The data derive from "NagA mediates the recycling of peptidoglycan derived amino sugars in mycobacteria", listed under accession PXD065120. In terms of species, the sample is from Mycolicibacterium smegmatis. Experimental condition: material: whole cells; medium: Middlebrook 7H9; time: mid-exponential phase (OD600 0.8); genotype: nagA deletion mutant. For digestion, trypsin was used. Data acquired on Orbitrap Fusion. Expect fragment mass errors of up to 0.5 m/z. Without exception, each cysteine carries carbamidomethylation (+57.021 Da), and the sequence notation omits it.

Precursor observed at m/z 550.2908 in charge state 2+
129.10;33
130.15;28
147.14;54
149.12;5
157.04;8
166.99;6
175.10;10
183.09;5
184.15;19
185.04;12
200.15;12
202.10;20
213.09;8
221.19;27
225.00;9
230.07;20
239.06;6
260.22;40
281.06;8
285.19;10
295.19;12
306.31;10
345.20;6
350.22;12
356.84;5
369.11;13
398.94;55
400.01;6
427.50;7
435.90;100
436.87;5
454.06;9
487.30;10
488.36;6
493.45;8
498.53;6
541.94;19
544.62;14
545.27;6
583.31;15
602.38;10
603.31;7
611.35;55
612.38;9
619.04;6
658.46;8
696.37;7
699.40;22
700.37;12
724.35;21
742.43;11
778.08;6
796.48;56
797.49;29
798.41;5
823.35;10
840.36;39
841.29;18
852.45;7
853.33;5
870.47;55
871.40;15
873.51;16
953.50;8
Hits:
- NDPDRLEIK | 99%
Bonds covered: 5 of 8; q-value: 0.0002; From protein: Large ribosomal subunit protein bL33A (rpmG1, A0QS39); Residues: 31-39; Organism: Mycolicibacterium smegmatis; Neutral mass: 1098.567 Da; Order not shown by the fragments: P3-D4, R5-E7
Peak labels:
129.10  y1-H2O+
147.14  y1+
202.10  a2+
213.09  b2-NH3+
230.07  b2+
260.22  y2+
435.90  y7++
493.45  y8++
658.46  y5+
823.35  b7-NH3+
840.36  b7+
841.29  b7+ 13C
852.45  y7-H2O+
870.47  y7+
871.40  y7+ 13C
953.50  b8+